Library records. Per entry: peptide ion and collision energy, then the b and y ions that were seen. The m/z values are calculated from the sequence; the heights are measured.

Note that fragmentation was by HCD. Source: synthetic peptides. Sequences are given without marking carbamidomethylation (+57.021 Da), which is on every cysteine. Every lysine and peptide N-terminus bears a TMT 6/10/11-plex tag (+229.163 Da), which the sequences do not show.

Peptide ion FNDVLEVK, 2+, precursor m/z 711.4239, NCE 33
376.276	719	y1
377.239	340	b1
475.344	500	y2
491.282	150	b2
604.387	260	y3
606.308	999	b3
705.377	230	b4
717.471	240	y4
816.539	340	y5
818.461	120	b5
931.566	50	y6
947.504	210	b6
1045.609	100	y7
1046.572	140	b7

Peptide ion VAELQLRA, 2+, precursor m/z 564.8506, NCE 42
246.156	40	y2
329.239	120	b1
359.240	20	y3
400.276	100	b2
487.299	20	y4
520.327	40	b7^2
529.318	999	b3
600.383	120	y5
642.402	250	b4
729.425	80	y6
770.461	190	b5
800.462	130	y7
883.545	50	b6

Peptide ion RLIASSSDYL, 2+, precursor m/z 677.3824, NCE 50
132.102	260	y1
295.165	200	y2
385.758	260	b5^2
386.271	999	b1
429.274	170	b6^2
472.790	70	b7^2
499.355	290	b2
530.303	160	b8^2
612.439	220	b3
683.477	110	b4
770.509	70	b5
857.541	50	b6
944.573	70	b7
1059.600	140	b8

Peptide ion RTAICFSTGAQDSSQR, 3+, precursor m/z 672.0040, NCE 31
175.119	421	y1
244.163	53	b2^2
279.682	53	b3^2
303.178	53	y2
336.224	53	b4^2
390.210	53	y3
416.239	421	b5^2
475.220	53	y9^2
477.242	999	y4
489.773	368	b6^2
533.289	526	b7^2
583.813	315	b8^2
592.269	473	y5
612.324	421	b9^2
647.842	473	b10^2
711.872	315	b11^2
720.327	368	y6
769.385	894	b12^2
791.364	315	y7
812.901	53	b13^2
831.471	53	b5
848.386	894	y8
856.417	158	b14^2
920.446	210	b15^2
949.433	526	y9
978.539	105	b6
1036.465	473	y10
1065.571	105	b7
1183.534	158	y11

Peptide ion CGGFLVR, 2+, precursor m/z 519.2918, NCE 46
175.119	999	y1
274.187	90	y2
387.271	50	y3
390.201	150	b1
447.222	140	b2
504.244	869	b3
591.361	30	y5
648.383	150	y6
651.312	929	b4
764.396	170	b5

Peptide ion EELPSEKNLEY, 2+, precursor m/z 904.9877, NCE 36
359.213	300	b1
488.255	999	b2
601.339	519	b3
636.366	100	b7^2
693.387	310	b8^2
698.392	50	b4
749.930	140	b9^2
785.424	210	b5
814.451	200	b10^2
895.509	160	y5
914.467	160	b6
1024.551	60	y6
1111.583	60	y7
1208.636	470	y8
1321.720	80	y9

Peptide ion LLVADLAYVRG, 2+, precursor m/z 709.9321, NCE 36
232.140	50	y2
331.209	60	y3
343.254	689	b1
456.338	460	b2
555.407	240	b3
565.309	50	y5
626.444	100	b4
672.416	170	b10^2
678.393	999	y6
741.471	699	b5
793.420	120	y7
854.555	190	b6
864.457	280	y8
925.592	380	b7
963.526	300	y9
1076.610	529	y10
1088.655	130	b8
1187.724	40	b9

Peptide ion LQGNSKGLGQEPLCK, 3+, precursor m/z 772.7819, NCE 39
268.657	10	y2^2
343.254	609	b1
373.725	50	y4^2
376.276	539	y1
471.313	310	b2
528.334	100	b3
536.306	609	y2
543.837	150	b6^2
572.348	240	b7^2
628.890	140	b8^2
642.377	170	b4
649.390	150	y3
657.401	140	b9^2
721.430	290	b10^2
729.409	110	b5
746.443	999	y4
785.951	210	b11^2
794.468	20	y10^2
834.478	60	b12^2
837.984	30	y11^2
875.486	110	y5
891.020	20	b13^2
923.516	50	y13^2
971.035	20	b14^2
987.546	70	y14^2
1003.544	30	y6
1060.566	130	y7
1086.667	30	b6
1143.689	20	b7
1230.671	80	y9
1256.773	30	b8
1313.794	20	b9

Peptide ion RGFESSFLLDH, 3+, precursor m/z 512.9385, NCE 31
156.077	689	y1
271.104	250	y2
360.206	60	b4^2
384.188	50	y3
403.722	20	b5^2
447.238	80	b6^2
497.272	30	y4
520.772	330	b7^2
577.314	480	b8^2
633.856	180	b9^2
644.340	20	y5
691.369	999	b10^2
731.372	20	y6
818.404	20	y7
893.468	20	b6
1040.536	60	b7
1153.620	50	b8

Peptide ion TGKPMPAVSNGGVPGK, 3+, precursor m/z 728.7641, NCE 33
265.679	130	y3^2
331.218	20	b1
376.276	110	y1
388.239	10	b2
433.297	70	y2
487.299	220	b5^2
530.350	999	y3
535.825	20	b6^2
571.344	320	b7^2
620.878	270	b8^2
629.418	30	y4
686.440	50	y5
720.398	30	y13^2
721.416	120	b10^2
743.461	110	y6
745.497	50	b3
749.926	100	b11^2
778.437	380	b12^2
827.971	290	b13^2
857.504	40	y7
944.536	80	y8
973.591	30	b5
1141.680	20	b7
1211.695	20	y11
1240.749	10	b8

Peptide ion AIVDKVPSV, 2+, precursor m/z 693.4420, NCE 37
205.118	50	y2
301.207	549	b1
302.171	260	y3
401.239	20	y4
414.291	350	b2
493.326	789	b5^2
513.360	150	b3
542.860	999	b6^2
591.387	50	b7^2
628.387	390	b4
634.903	130	b8^2
758.497	140	y5
873.524	60	y6
972.593	70	y7
985.645	50	b5
1084.713	40	b6
1085.677	60	y8

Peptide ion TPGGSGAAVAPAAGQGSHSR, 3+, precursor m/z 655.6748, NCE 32
175.119	20	y1
262.151	30	y2
331.218	100	b1
364.675	30	y7^2
399.210	20	y3
400.194	70	y8^2
435.712	40	y9^2
484.239	999	y10^2
486.242	10	y4
519.757	280	y11^2
542.314	20	b4
543.263	80	y5
569.292	20	y12^2
629.346	20	b5
671.322	30	y6
686.367	160	b6
728.343	180	y7
757.404	190	b7
799.381	130	y8
828.441	569	b8
870.418	90	y9
927.510	160	b9
967.470	769	y10
998.547	220	b10
1038.508	170	y11
1137.576	20	y12

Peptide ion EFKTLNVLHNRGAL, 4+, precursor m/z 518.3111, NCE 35
132.102	20	y1
334.185	170	y6^2
359.213	20	b1
390.727	40	y7^2
416.262	20	y4
432.273	130	b3^2
482.797	250	b4^2
497.283	10	y9^2
514.313	80	b9^3
530.305	180	y5
539.339	230	b5^2
596.361	999	b6^2
623.368	20	b12^3
645.895	360	b7^2
647.047	20	b13^3
667.363	480	y6
702.437	90	b8^2
780.448	100	y7
879.516	20	y8
993.559	10	y9

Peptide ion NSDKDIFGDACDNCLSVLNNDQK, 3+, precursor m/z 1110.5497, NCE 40
344.213	164	b1
376.276	766	y1
504.334	890	y2
509.782	999	b5^2
546.272	520	b3
566.324	178	b6^2
619.361	205	y3
639.858	110	b7^2
725.883	739	b9^2
733.404	287	y4
761.401	137	b10^2
841.416	110	b11^2
847.447	329	y5
898.930	287	b12^2
955.951	150	b13^2
960.531	410	y6
1018.557	465	b5
1059.600	137	y7
1146.632	192	y8
1450.758	205	b9